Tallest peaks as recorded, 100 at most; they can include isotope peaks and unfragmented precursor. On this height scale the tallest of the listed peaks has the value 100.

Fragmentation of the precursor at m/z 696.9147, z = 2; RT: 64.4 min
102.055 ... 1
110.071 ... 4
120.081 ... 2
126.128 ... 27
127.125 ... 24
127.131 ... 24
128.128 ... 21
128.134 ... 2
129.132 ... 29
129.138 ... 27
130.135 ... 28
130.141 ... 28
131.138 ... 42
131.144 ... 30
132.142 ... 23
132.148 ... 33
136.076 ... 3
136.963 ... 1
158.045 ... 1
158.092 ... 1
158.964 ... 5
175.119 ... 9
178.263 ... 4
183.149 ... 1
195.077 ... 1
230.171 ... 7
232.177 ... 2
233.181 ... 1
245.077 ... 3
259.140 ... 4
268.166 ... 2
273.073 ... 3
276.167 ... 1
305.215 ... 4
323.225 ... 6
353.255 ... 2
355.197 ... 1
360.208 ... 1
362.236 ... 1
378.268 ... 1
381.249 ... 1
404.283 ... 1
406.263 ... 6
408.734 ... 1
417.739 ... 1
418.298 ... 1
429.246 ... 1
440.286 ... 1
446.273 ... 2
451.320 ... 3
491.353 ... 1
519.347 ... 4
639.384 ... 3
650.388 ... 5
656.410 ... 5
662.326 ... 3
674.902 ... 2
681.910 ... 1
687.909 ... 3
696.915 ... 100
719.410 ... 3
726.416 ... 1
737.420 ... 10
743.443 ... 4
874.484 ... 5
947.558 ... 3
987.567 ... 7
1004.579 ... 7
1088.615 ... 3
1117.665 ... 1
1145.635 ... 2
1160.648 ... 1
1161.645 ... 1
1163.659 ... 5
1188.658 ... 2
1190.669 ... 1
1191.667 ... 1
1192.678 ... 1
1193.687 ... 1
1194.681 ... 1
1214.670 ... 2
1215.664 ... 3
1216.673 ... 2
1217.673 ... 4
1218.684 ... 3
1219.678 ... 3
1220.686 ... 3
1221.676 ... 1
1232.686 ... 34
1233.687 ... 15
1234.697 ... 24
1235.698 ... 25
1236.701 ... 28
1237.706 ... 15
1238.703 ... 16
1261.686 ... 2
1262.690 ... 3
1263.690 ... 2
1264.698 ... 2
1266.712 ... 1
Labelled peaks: 175.119 y1, 276.167 y2, 446.273 y4, 656.410 y6, 743.443 y7, 874.484 y8, 987.567 y9, 406.263 b1, 519.347 b2, 650.388 b3, 737.420 b4, 947.558 b6, 1004.579 b7, 1117.665 b8, 158.092 y1-NH3, 259.140 y2-NH3, 429.246 y4-NH3, 639.384 y6-NH3, 726.416 y7-NH3, 719.410 b4-H2O, 378.268 a1, 491.353 a2, 687.909 parent-H2O(2+), 696.915 parent(2+), 268.166 PLG internal, 355.197 SPLG internal, 381.249 PLGI internal, 305.215 cleaved tag, 126.128 tag reporter, 127.125 tag reporter, 127.131 tag reporter, 128.128 tag reporter, 128.134 tag reporter, 129.132 tag reporter, 129.138 tag reporter, 130.135 tag reporter, 130.141 tag reporter, 131.138 tag reporter, 131.144 tag reporter, 132.142 tag reporter, 132.148 tag reporter
Putative peptide: [TMTpro]-TLMSPLGITR (prob. 99%)
Modified residues: a TMTpro tag on the N-terminus | Molecular formula: C55[13C]7H110N14[15N]2O17S | Calculated mass: 1391.8131 Da | Backbone bonds with an ion: 8 of 9 | Residues whose order the peaks leave open: P5-L6

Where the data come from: Biological source: Mus musculus. Experimental condition: material: heart. The proteins underwent trypsin digestion. The mass spectrometer used was Orbitrap Fusion Lumos, with HCD as the fragmentation method.